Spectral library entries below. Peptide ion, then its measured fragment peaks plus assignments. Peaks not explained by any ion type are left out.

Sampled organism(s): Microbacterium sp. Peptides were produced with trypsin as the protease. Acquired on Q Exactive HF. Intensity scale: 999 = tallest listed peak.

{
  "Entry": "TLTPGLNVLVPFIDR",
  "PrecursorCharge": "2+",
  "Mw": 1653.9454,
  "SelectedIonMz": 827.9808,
  "masses": [120.081, 155.082, 171.113, 175.119, 181.097, 187.144, 197.129, 199.108, 215.139, 256.130, 268.166, 290.146, 310.213, 316.187, 369.213, 382.208, 481.279, 594.365, 647.350, 746.419, 859.504, 958.570, 1072.610, 1185.696, 1242.715, 1339.771],
  "heights": [182, 369, 71, 564, 49, 622, 141, 85, 638, 61, 189, 55, 59, 148, 52, 295, 244, 133, 946, 604, 999, 198, 570, 66, 233, 762],
  "ion": ["F immonium", "int(PG)", "int(GL)", "y1", "int(TP-H2O)", "a2", "b2-H2O", "int(TP)", "b2", "int(TPG)", "int(PGL)", "y2", "int(LVP)", "b3", "int(LTPG)", "int(PGLN)", "int(PGLNV)", "int(PGLNVL)", "y5", "y6", "y7", "y8", "y9", "y10", "y11", "y12"]
}
Est. probability: 0.99

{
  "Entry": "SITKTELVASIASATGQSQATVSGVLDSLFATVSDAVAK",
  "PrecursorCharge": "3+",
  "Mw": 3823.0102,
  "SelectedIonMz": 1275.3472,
  "masses": [272.160, 287.136, 317.220, 388.256, 503.284, 531.314, 590.315, 642.362, 660.358, 689.386, 773.441, 790.432, 861.468, 872.511, 943.546, 1008.537, 1030.575, 1121.617, 1125.652, 1143.657, 1208.664, 1214.691, 1301.736, 1302.734, 1323.679, 1436.764, 1535.834, 1592.872, 1679.891, 1680.888, 1778.938, 1879.998, 1951.062],
  "heights": [50, 145, 186, 282, 171, 67, 672, 58, 198, 290, 225, 485, 581, 442, 341, 759, 198, 204, 161, 207, 388, 200, 59, 60, 525, 687, 147, 333, 731, 999, 156, 164, 67],
  "ion": ["int(ASI)", "int(TGQ)", "y3", "y4", "y5", "b5", "y6", "b13-H2O++", "b6", "y7", "b7", "y8", "y9", "b8", "b9", "y10", "b10", "y11", "b11-H2O", "b11", "y12", "b12", "b13", "b13 13C", "y13", "y14", "y15", "y16", "y17", "y17 13C", "y18", "y19", "y20"]
}
Est. probability: 0.99

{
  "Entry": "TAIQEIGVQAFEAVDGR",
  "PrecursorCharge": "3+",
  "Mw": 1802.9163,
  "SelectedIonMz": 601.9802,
  "masses": [129.102, 145.098, 157.098, 172.108, 173.092, 191.118, 200.103, 219.112, 232.141, 242.150, 249.123, 258.108, 277.119, 285.156, 330.143, 347.168, 348.155, 371.191, 446.234, 517.274, 525.266, 543.278, 628.301, 646.315, 695.370, 713.389, 793.383, 812.449, 864.415, 975.463],
  "heights": [150, 175, 62, 53, 296, 72, 49, 57, 999, 82, 77, 63, 161, 53, 69, 226, 72, 63, 288, 649, 53, 167, 53, 513, 52, 173, 594, 74, 390, 58],
  "ion": ["int(GV-CO)", "a2", "int(GV)", "int(QA-CO)", "b2", "int(AF-CO)", "int(QA)", "int(AF)", "y2", "int(IQ)", "int(FE-CO)", "int(QE)", "int(FE)", "int(GVQ)", "y3-NH3", "y3", "int(AFE)", "int(IQE)", "y4", "y5", "b5-H2O", "b5", "y6-H2O", "y6", "b7-H2O", "b7", "y7", "b8", "y8", "y9-NH3"]
}
Est. probability: 0.99

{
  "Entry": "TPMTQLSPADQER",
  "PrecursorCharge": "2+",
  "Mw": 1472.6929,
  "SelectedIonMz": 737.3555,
  "masses": [104.053, 171.113, 199.108, 312.136, 715.337, 802.375, 915.458, 1043.507, 1144.561],
  "heights": [311, 236, 240, 220, 829, 999, 343, 409, 338],
  "ion": ["M immonium", "a2", "b2", "b3-H2O", "y6", "y7", "y8", "y9", "y10"]
}
Est. probability: 0.99